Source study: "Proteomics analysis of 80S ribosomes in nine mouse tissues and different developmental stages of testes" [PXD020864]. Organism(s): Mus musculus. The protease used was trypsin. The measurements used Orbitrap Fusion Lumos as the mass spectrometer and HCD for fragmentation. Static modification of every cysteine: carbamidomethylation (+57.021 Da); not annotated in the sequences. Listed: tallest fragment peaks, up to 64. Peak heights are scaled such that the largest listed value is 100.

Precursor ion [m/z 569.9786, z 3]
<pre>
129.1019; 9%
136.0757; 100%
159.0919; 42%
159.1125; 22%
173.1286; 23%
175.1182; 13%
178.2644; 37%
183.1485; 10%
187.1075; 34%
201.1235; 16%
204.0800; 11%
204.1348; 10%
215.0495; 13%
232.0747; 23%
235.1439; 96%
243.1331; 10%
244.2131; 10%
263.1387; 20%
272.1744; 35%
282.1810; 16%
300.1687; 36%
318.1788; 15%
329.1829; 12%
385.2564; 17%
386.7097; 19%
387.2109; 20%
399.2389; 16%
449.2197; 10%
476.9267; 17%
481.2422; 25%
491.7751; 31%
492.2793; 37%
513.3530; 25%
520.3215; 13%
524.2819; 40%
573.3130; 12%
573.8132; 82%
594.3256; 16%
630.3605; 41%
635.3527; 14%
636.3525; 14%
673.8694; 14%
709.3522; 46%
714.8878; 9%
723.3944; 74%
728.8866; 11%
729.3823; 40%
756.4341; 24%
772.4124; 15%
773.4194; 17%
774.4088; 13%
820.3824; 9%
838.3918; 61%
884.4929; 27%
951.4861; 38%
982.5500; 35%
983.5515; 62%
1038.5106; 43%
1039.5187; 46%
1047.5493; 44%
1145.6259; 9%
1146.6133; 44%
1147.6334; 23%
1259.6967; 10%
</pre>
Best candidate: YVWLVYQQDKPLR - almost certain
Mods: none
Monoisotopic mass: 1706.9144 Da
Bonds covered: 9 of 12
Protein match: Phosphatidylethanolamine-binding protein 2 (Pbp2, Q8VIN1)
Protein positions: 120-132
Protein's organism: Mus musculus
Residues the ladder does not order: Y1-V2, Q8-D9, P11-L12
Assigned peaks: Y immonium at 136.0757; a2 at 235.1439; y9 2+ at 573.8132; y11 2+ at 723.3944; y9 at 1146.6133; y8 at 1047.5493; W immonium at 159.0919; y10 2+ at 630.3605; y8 2+ at 524.2819; WL internal at 300.1687; WL-CO internal at 272.1744; y7 at 884.4929; y4 at 513.3530; y6 at 756.4341; b2 at 263.1387; y3 at 385.2564; VWL internal at 399.2389; y1 at 175.1182; y10 at 1259.6967; b3 at 449.2197; y11-NH3 2+ at 714.8878